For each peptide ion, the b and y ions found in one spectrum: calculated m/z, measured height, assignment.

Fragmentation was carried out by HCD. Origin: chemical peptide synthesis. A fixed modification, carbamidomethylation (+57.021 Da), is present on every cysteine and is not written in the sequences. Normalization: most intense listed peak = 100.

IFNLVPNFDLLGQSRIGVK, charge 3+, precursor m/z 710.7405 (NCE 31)
147.113:3 [y_1]
261.160:19 [b_2]
303.203:3 [y_3]
375.203:48 [b_3]
416.287:2 [y_4]
488.287:12 [b_4]
535.838:1 [y_10++]
572.388:1 [y_5]
587.355:3 [b_5]
659.420:3 [y_6]
666.885:3 [y_12++]
723.907:4 [y_13++]
772.433:100 [y_14++]
787.478:2 [y_7]
821.967:21 [y_15++]
844.500:13 [y_8]
878.509:4 [y_16++]
935.531:8 [y_17++]
957.584:6 [y_9]
1009.065:2 [y_18++]
1070.668:4 [y_10]
1185.695:3 [y_11]
1332.763:2 [y_12]
1543.859:4 [y_14]

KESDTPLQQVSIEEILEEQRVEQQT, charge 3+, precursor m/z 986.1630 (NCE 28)
120.066:20 [y_1]
248.124:67 [y_2]
376.183:27 [y_3]
460.204:27 [b_4]
561.251:53 [b_5]
563.791:27 [b_10++]
607.307:33 [b_11++]
728.370:53 [b_13++]
760.395:47 [y_6]
771.388:60 [b_7]
792.891:100 [b_14++]
849.433:20 [b_15++]
872.442:20 [y_14++]
888.453:53 [y_7]
899.447:40 [b_8]
1017.496:53 [y_8]
1027.505:67 [b_9]
1126.574:80 [b_10]
1146.539:87 [y_9]
1177.098:80 [b_20++]
1213.606:20 [b_11]
1226.632:100 [b_21++]
1259.623:33 [y_10]
1291.153:87 [b_22++]
1326.690:27 [b_12]
1355.182:47 [b_23++]

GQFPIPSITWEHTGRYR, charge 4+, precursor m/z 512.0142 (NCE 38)
175.119:22 [y_1]
186.087:41 [b_2]
333.156:5 [b_3]
338.182:4 [y_2]
395.209:8 [y_6++]
430.208:2 [b_4]
459.731:8 [y_7++]
494.283:4 [y_3]
501.588:7 [y_12+++]
551.305:3 [y_4]
552.770:14 [y_8++]
603.294:29 [y_9++]
652.353:4 [y_5]
659.836:15 [y_10++]
703.352:32 [y_11++]
751.879:100 [y_12++]
789.411:6 [y_6]
808.421:3 [y_13++]
918.454:2 [y_7]
1104.533:2 [y_8]

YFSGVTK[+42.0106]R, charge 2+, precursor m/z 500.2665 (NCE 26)
175.119:2 [y_1]
311.139:21 [b_2]
345.201:1 [y_6++]
398.171:3 [b_3]
418.735:3 [y_7++]
446.272:13 [y_3]
545.341:4 [y_4]
602.362:17 [y_5]
689.394:100 [y_6]
836.462:10 [y_7]

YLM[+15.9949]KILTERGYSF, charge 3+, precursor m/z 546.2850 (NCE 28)
166.086:100 [y_1]
253.118:44 [y_2]
277.155:27 [b_2]
333.188:5 [b_5++]
389.730:7 [b_6++]
424.190:10 [b_3]
430.201:4 [y_7++]
440.254:2 [b_7++]
486.743:2 [y_8++]
552.285:9 [b_4]
582.826:6 [b_9++]
607.332:14 [y_10++]
611.337:9 [b_10++]
629.304:7 [y_5]
665.369:21 [b_5]
680.850:99 [y_11++]
692.868:34 [b_11++]
736.384:73 [b_12++]
737.392:56 [y_12++]
758.347:16 [y_6]
778.453:4 [b_6]
859.394:48 [y_7]
972.479:18 [y_8]
1085.563:7 [y_9]
1213.658:2 [y_10]

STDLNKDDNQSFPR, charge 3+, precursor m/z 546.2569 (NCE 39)
175.119:47 [y_1]
189.087:37 [b_2]
272.172:81 [y_2]
304.114:22 [b_3]
419.240:37 [y_3]
506.272:100 [y_4]
553.765:11 [y_9++]
610.786:8 [y_10++]
634.331:28 [y_5]
667.328:3 [y_11++]
683.299:3 [b_12++]
724.842:2 [y_12++]
748.374:45 [y_6]
863.401:42 [y_7]
889.390:2 [b_8]
978.428:78 [y_8]
1106.522:19 [y_9]
1220.565:8 [y_10]

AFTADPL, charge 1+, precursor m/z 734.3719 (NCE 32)
132.102:1 [y_1]
219.113:24 [b_2]
229.155:100 [y_2]
320.160:20 [b_3]
344.182:16 [y_3]
391.198:2 [b_4]
506.225:7 [b_5]